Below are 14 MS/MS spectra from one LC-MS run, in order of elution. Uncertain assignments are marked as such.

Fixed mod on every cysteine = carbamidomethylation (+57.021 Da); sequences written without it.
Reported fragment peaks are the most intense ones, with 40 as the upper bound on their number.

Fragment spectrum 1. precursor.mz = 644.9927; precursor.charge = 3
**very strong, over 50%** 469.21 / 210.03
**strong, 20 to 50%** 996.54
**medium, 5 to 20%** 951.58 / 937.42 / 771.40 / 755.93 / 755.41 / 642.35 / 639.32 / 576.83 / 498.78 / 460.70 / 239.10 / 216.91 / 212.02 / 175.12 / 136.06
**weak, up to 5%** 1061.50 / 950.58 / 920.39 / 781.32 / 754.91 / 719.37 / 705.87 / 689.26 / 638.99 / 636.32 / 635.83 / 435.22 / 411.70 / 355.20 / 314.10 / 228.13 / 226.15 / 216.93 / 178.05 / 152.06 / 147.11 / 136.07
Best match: RRGEEGHDPKEPEQLR (highly likely)
Modifications: none | Elemental formula: C79H129N29O28 | Intensity explained: 54% | Taxon: Homo sapiens
Explained peaks: b8++ = 469.21 | y8+ = 996.54 | y8++ = 498.78 | precursor-NH3+++ = 639.32 | y5+ = 642.35 | y1+ = 175.12 | b8-NH3++ = 460.70 | b8+ = 937.42 | y6+ = 771.40 | precursor-H2O+++ = 638.99 | int(PKE) = 355.20 | b8-NH3+ = 920.39 | int(PK) = 226.15 | b7++ = 411.70

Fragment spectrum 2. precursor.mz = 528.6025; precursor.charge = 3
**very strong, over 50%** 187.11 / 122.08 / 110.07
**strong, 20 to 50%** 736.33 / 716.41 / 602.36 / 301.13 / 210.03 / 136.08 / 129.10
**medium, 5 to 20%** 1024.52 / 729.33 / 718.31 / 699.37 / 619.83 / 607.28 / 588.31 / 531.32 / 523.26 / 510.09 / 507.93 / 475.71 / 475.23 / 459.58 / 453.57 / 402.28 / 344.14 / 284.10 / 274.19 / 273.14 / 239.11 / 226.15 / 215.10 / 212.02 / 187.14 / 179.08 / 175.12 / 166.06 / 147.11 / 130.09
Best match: none found

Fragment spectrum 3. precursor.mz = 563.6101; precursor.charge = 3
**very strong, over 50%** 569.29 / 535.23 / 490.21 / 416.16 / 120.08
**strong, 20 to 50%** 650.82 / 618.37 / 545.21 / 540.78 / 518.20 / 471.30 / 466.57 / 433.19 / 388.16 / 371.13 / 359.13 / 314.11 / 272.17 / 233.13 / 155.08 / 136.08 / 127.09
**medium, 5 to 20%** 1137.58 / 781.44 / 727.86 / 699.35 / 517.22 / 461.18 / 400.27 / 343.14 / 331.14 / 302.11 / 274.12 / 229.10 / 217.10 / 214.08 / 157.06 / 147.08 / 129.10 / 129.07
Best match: unassigned

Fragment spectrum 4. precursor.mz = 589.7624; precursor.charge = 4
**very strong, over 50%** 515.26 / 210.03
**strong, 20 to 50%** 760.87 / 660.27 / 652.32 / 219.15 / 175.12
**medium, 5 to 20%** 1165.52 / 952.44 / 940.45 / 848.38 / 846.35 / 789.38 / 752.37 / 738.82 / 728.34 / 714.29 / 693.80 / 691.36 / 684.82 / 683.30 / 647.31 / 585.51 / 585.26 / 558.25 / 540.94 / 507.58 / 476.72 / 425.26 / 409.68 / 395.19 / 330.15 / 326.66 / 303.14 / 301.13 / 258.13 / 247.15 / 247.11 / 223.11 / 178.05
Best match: QYNRDWQSYYYHHPQDR (highly likely)
Modifications: none | Elemental formula: C106H138N32O31 | Intensity explained: 50% | Taxon: Homo sapiens
Explained peaks: y4+ = 515.26 | y5+ = 652.32 | y1+ = 175.12 | b5-NH3+ = 660.27 | y10++ = 683.30 | precursor-NH3++++ = 585.51 | b6-NH3+ = 846.35 | precursor-H2O++++ = 585.26 | y6+ = 789.38 | y5++ = 326.66 | y8++ = 558.25 | y6++ = 395.19 | y7+ = 952.44 | b10-H2O++ = 693.80 | b5-H2O++ = 330.15 | int(YH) = 301.13 | y4++ = 258.13 | y7++ = 476.72 | y11-NH3++ = 738.82

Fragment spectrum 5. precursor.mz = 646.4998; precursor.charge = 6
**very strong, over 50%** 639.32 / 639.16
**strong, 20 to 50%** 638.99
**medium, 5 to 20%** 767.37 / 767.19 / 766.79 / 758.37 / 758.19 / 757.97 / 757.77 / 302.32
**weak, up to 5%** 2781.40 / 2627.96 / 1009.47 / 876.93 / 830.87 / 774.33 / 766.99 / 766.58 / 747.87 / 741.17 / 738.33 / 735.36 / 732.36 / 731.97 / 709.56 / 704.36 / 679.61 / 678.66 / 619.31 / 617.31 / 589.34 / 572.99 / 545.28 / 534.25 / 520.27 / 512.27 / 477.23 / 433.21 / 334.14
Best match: none found

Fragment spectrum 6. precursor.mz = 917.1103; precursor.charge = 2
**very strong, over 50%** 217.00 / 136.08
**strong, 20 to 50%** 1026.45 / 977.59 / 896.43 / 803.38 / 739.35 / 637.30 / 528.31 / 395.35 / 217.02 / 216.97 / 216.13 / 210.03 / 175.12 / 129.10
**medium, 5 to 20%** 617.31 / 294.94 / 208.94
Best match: no reliable match

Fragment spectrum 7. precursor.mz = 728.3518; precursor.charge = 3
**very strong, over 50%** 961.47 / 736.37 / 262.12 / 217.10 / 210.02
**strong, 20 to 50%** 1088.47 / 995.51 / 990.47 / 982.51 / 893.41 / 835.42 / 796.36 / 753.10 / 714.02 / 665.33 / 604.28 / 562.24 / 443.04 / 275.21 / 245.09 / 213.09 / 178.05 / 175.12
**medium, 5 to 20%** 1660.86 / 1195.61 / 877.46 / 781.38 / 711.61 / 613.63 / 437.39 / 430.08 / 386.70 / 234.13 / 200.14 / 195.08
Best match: FNPDEDKQNLFVAGMSDKK (highly likely)
Modifications: none | Elemental formula: C95H147N25O32S | Intensity explained: 38% | Taxon: Homo sapiens
Explained peaks: b2+ = 262.12 | y17++ = 961.47 | y7+ = 736.37 | y8+ = 835.42 | y9+ = 982.51 | y2+ = 275.21 | y6+ = 665.33 | b9+ = 1088.47 | b2-NH3+ = 245.09 | a2+ = 234.13

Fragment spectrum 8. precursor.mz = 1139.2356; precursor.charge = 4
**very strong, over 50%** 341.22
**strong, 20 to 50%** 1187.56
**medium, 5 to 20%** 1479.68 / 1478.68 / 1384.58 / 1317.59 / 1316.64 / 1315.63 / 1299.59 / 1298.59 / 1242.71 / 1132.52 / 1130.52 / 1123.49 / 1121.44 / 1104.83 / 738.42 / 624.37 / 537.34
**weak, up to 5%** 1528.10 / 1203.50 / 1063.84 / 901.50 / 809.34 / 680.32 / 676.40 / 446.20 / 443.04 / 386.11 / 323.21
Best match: unassigned

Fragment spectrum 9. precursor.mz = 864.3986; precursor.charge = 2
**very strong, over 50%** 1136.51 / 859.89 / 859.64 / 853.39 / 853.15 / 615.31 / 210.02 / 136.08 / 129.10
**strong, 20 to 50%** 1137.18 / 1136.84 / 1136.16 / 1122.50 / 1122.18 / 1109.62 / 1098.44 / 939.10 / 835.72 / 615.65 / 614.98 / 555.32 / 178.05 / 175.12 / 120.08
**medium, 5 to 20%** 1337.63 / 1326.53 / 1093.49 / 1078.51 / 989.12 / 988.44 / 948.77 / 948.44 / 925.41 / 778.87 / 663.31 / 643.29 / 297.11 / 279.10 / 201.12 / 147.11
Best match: unassigned

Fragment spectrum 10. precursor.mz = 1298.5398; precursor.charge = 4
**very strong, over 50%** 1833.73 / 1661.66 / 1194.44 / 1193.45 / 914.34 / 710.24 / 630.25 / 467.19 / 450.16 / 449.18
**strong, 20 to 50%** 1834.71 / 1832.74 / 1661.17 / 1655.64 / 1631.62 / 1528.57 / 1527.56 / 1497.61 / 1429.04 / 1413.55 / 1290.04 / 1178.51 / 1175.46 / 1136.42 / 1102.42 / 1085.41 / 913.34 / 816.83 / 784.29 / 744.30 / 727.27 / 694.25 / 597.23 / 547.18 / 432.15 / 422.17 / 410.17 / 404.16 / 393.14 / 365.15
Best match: not identified

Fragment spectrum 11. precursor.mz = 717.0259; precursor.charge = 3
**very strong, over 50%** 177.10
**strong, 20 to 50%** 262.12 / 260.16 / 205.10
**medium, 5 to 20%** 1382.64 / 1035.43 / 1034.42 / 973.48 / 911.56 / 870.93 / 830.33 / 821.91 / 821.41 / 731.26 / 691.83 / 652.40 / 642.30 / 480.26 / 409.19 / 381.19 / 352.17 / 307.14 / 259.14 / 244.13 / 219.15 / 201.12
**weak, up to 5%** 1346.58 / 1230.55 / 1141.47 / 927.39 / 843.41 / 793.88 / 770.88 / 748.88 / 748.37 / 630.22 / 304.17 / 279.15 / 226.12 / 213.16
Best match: unknown

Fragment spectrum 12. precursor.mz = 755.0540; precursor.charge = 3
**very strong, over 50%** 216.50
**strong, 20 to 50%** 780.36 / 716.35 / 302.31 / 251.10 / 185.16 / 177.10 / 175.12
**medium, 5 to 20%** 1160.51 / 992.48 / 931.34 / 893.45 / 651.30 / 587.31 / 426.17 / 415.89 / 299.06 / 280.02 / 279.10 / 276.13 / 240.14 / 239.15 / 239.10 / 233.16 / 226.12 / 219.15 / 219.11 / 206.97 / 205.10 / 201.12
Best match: no reliable match

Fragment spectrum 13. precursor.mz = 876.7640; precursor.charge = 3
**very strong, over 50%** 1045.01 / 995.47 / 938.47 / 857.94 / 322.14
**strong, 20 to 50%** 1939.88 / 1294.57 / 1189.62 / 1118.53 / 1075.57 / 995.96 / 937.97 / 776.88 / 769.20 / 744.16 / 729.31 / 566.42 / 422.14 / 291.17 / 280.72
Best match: TGYAFVDCPDESWALKAIEALSGK (highly likely)
Modifications: only the fixed ones | Elemental formula: C118H178N28O38S | Intensity explained: 52% | Taxon: Homo sapiens
Explained peaks: b3+ = 322.14 | y18++ = 995.47 | y19++ = 1045.01 | y17++ M+1 = 938.47 | y16++ = 857.94 | y17++ = 937.97 | y3+ = 291.17 | y20++ = 1118.53

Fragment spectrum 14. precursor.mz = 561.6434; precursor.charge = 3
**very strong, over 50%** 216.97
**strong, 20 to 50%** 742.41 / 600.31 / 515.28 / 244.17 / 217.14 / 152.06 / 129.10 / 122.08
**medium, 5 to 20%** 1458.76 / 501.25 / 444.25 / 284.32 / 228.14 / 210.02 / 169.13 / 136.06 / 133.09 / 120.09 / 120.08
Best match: MIAGQVLDINLAAEPK (highly likely)
Modifications: none | Elemental formula: C74H127N19O23S | Intensity explained: 42% | Taxon: Homo sapiens
Explained peaks: y2+ = 244.17 | y7+ = 742.41 | a2+ = 217.14 | y5+ = 515.28 | b6+ = 600.31 | y1-H2O+ = 129.10 | b5+ = 501.25 | y4+ = 444.25

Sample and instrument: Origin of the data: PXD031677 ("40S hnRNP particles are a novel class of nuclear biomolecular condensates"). Biological source: Homo sapiens. The digest was prepared with trypsin.